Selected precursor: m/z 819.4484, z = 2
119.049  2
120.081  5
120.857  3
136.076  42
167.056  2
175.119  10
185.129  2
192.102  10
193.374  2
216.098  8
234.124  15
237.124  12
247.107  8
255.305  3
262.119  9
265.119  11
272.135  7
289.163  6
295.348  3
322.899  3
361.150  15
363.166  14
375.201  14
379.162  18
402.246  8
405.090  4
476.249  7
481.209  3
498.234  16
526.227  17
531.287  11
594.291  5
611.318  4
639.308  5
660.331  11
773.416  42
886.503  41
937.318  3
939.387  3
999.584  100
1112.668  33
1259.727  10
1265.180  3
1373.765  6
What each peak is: 120.081 is F immonium; 136.076 is Y immonium; 175.119 is y(1); 216.098 is internal TN; 234.124 is internal NF-CO; 237.124 is a(2); 247.107 is b(2)-H2O; 262.119 is internal NF; 265.119 is b(2); 272.135 is y(2)-NH3; 289.163 is y(2); 361.150 is b(3)-H2O; 363.166 is internal TNF; 375.201 is internal NFI; 379.162 is b(3); 402.246 is y(3); 476.249 is internal TNFI; 498.234 is a(4); 526.227 is b(4); 531.287 is y(4); 611.318 is a(5); 639.308 is b(5); 660.331 is y(5); 773.416 is y(6); 886.503 is y(7); 999.584 is y(8); 1112.668 is y(9); 1259.727 is y(10); 1373.765 is y(11)
Call: YTNFILIIEEINR
Estimated confidence: high, 99%
Calculated mass: 1636.8825 Da; Mass error: -0.1 ppm; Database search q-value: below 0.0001; Protein's organism: Bacillus subtilis; Neutral mass: 1636.882 Da

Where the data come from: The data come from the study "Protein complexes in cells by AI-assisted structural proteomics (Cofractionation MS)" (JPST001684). In terms of species, the sample is from Bacillus subtilis subsp. subtilis str. 168. The study maps protein–protein interactions in Bacillus subtilis by combining in-cell crosslinking MS, co-fractionation MS and AlphaFold-Multimer structure prediction. In this co-fractionation dataset, lysates of cells crosslinked in vivo with DSSO and of untreated cells (three replicates each) were separated by size exclusion chromatography and fractions analysed by label-free LC-MS/MS to compare co-elution profiles. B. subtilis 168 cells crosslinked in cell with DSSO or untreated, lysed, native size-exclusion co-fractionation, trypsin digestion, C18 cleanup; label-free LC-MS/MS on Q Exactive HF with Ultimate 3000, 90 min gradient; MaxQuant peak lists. Experimental condition: strain: 168. The proteins were cleaved with trypsin.